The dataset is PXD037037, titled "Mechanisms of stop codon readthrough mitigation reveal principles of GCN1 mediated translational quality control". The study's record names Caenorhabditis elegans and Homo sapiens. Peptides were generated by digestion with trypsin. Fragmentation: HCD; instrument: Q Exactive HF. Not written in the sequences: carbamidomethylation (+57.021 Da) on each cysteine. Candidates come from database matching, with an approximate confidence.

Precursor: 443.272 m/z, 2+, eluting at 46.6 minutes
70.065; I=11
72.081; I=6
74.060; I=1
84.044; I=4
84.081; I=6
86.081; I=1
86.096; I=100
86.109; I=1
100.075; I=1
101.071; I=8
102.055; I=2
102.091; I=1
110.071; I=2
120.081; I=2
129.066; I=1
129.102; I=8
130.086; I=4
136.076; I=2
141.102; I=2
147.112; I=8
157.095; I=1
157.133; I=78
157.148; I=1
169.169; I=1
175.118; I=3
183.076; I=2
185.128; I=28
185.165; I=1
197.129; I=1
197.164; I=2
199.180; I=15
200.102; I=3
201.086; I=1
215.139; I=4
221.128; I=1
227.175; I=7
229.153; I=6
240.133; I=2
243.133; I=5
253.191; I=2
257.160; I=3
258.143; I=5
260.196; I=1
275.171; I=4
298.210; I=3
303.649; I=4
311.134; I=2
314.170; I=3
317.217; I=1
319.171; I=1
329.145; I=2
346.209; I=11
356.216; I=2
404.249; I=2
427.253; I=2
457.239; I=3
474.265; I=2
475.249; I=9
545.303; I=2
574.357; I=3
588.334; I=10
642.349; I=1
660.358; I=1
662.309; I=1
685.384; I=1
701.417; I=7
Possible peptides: {"ALLLEAQK": "99%"}
Modifications: none
Elemental formula: C40H72N10O12
Calculated mass: 884.5331 Da
Explained intensity: 82%
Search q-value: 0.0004
Observed mass: 884.529 Da
Annotation:
imm L/I 86.096
a2+ 157.133
b2+ 185.128
internal LL-CO 199.180
y3+ 346.209
y5+ 588.334
y4+ 475.249
imm Q 101.071
y1+ 147.112
y1-H2O+ 129.102
y6+ 701.417
internal LL 227.175
imm K-NH3 84.081
y2-NH3+ 258.143
internal LE 243.133
imm E-H2O 84.044
internal LE-CO 215.139
y2+ 275.171
y1-NH3+ 130.086
y2-H2O+ 257.160
y4-H2O+ 457.239
b3+ 298.210
internal AQ 200.102
internal LEA 314.170
internal LLE 356.216
internal LLEA 427.253
internal EAQ 329.145
internal EA-H2O 183.076
internal EAQ-H2O 311.134
imm E 102.055
internal EA 201.086